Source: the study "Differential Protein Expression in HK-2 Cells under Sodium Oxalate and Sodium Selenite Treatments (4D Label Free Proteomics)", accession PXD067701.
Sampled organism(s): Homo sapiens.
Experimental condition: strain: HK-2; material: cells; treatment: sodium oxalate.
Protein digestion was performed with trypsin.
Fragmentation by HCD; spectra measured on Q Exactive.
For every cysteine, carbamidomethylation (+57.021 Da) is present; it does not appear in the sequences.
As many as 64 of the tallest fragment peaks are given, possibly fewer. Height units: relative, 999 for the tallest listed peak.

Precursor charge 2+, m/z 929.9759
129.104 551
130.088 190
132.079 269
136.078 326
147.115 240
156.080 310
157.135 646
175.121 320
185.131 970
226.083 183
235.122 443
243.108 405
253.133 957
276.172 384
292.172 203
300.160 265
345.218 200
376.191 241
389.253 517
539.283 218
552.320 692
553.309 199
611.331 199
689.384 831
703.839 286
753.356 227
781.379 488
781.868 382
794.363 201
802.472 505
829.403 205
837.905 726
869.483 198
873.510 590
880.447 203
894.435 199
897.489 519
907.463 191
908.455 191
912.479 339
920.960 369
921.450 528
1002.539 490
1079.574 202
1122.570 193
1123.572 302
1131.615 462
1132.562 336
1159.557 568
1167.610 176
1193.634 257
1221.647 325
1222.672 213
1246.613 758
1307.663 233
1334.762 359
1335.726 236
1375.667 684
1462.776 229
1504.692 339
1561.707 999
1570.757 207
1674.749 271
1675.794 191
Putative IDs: {"ALLGEEDEEALHYLTR": "99%"}
Modified residues: none; Protein match: Protein SET (SET, Q01105); Position in protein: 107-122; Residues whose order the peaks leave open: D7-E8
Annotation: Y immonium at 136.078 | a2 at 157.135 | y1 at 175.121 | b2 at 185.131 | y2 at 276.172 | internal LGE at 300.160 | y3 at 389.253 | y4 at 552.320 | y5 at 689.384 | y13(2+) at 781.379 | y6 at 802.472 | y14-NH3(2+) at 829.403 | y14(2+) at 837.905 | y7 at 873.510 | y15(2+) at 894.435 | precursor-H2O(2+) at 920.960 | precursor-NH3(2+) at 921.450 | y8 at 1002.539 | y10 at 1246.613 | y11 at 1375.667 | y12 at 1504.692 | y13 at 1561.707